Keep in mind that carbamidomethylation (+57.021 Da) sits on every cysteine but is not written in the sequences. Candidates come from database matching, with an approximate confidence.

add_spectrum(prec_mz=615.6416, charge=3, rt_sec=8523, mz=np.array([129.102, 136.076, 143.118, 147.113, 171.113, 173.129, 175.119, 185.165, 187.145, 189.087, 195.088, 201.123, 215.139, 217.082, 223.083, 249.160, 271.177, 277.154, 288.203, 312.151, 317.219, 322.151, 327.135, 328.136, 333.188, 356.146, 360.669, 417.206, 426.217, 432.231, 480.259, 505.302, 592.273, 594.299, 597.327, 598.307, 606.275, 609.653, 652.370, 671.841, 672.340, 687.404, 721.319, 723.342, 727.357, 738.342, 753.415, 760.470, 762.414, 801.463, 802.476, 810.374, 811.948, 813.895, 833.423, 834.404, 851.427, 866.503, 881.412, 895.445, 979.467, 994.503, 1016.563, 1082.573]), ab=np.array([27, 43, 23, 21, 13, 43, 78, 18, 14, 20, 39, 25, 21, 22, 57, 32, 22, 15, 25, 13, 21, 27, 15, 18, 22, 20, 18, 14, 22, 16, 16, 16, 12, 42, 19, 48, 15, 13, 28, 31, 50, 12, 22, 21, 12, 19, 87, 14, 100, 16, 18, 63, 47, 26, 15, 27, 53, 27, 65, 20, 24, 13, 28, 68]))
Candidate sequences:
1) QETHLELIASENFASR (confidence 0.99)
Modifications: none | Molecular formula: C79H125N23O28 | Monoisotopic mass: 1843.9064 Da | Bond coverage: 9 of 15 | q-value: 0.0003
Fragment ions: 175.119 = y1 | 333.188 = y3 | 480.259 = y4 | 594.299 = y5 | 723.342 = y6 | 810.374 = y7 | 881.412 = y8 | 994.503 = y9 | 738.342 = b6 | 851.427 = b7 | 426.217 = b7^2 | 592.273 = b5-NH3 | 721.319 = b6-NH3 | 360.669 = b6-H2O^2 | 833.423 = b7-H2O | 834.404 = b7-NH3

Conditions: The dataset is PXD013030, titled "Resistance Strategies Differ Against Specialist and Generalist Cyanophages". Sample details: organism: Synechococcus; treatment: cyanophage infection. Enzyme: trypsin. Instrument and fragmentation method: Q Exactive, HCD.